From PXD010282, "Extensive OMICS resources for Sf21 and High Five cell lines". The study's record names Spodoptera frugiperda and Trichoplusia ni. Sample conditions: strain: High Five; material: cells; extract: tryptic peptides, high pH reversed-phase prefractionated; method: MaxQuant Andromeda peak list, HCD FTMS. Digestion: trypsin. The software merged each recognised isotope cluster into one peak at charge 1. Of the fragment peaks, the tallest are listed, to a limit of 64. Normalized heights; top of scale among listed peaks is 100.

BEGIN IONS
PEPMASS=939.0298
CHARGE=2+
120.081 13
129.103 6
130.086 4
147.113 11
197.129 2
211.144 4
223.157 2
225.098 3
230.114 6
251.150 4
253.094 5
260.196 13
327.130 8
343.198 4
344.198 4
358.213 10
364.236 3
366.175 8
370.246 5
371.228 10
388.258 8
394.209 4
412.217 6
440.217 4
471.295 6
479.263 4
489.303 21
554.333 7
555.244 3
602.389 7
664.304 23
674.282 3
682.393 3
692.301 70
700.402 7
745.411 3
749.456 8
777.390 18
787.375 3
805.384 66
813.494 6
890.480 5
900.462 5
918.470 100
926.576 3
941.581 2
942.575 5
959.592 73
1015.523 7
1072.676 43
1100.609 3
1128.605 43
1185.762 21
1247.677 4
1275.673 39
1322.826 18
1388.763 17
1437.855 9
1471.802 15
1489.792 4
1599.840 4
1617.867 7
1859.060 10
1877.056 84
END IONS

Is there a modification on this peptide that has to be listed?
Yes, as follows: cyclisation to pyroglutamate on the N-terminus.

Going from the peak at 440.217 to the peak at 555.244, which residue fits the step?
A residue mass of 115.027, that of aspartate (D), matches the observed gap of 115.027.

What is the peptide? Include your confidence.
  (pyro)-QNTIDHLLPLFLTQLK (99%)

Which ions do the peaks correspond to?
F immonium	120.081
y1-H2O	129.103
y1-NH3	130.086
y1	147.113
internal-LP	211.144
internal-HL-CO	223.157
internal-DH-CO	225.098
internal-TQ	230.114
internal-HL	251.150
internal-DH	253.094
y2	260.196
b3	327.130
internal-LTQ	343.198
internal-PLF	358.213
internal-HLL	364.236
internal-IDH	366.175
y3-H2O	370.246
y3-NH3	371.228
y3	388.258
a4	412.217
b4	440.217
y4-H2O	471.295
internal-IDHL	479.263
y4	489.303
b5	555.244
y5	602.389
a6	664.304
b6-H2O	674.282
b6	692.301
internal-PLFLTQ	700.402
b13²⁺	745.411
y6	749.456
a7	777.390
b7-H2O	787.375
b7	805.384
a8	890.480
b8-H2O	900.462
b8	918.470
y8-H2O	941.581
y8-NH3	942.575
y8	959.592
b9	1015.523
y9	1072.676
a10	1100.609
b10	1128.605
y10	1185.762
a11	1247.677
b11	1275.673
y11	1322.826
b12	1388.763
y12	1437.855
b13-H2O	1471.802
b13	1489.792
b14-H2O	1599.840
b14	1617.867
precursor	1877.056

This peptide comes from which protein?
Protein phosphatase PP2A regulatory subunit A (LOC113494680, A0A7E5VKT5, Trichoplusia ni), residues 361 to 376.

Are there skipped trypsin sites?
The peptide contains none.